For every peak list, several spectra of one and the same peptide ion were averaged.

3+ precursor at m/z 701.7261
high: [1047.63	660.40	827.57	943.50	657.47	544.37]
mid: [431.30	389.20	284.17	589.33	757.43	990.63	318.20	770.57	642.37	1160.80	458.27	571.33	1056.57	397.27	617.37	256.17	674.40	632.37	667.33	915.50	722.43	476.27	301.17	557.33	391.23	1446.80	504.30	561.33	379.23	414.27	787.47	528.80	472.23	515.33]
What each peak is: 318.20: y(3) +NGK; 431.30: y(4) +L; 544.37: y(5) +L; 657.47: y(6) +L; 770.57: y(7) +L; 827.57: y(8) +G; 990.63: y(9) +Y; 1047.63: y(10) +G; 1160.80: y(11) +I; 722.43: y(13)++ +PW; 389.20: b(3) +PYQ; 476.27: b(4) +S; 589.33: b(5) +L; 660.40: b(6) +A; 757.43: b(7) +P; 379.23: b(7)++; 943.50: b(8) +W; 472.23: b(8)++; 1056.57: b(9) +I; 528.80: b(9)++; 557.33: b(10)++ +G; 667.33: b(12)++ +YG; 1446.80: b(13) +L; 301.17: y(3)-NH3; 515.33: y(10)-H2O++; 458.27: b(4)-H2O; 571.33: b(5)-H2O; 642.37: b(6)-H2O; 561.33: a(5); 632.37: a(6); 915.50: a(8)
Proposed sequence: PYQSLAPWIGYGLLLLNGK
Confidence: 0.99
Backbone bonds with an ion: 14 of 18

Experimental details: Source organism: Rattus norvegicus. Precursors were fragmented using CID. Fragment masses are of low resolution, good to about 0.5 m/z.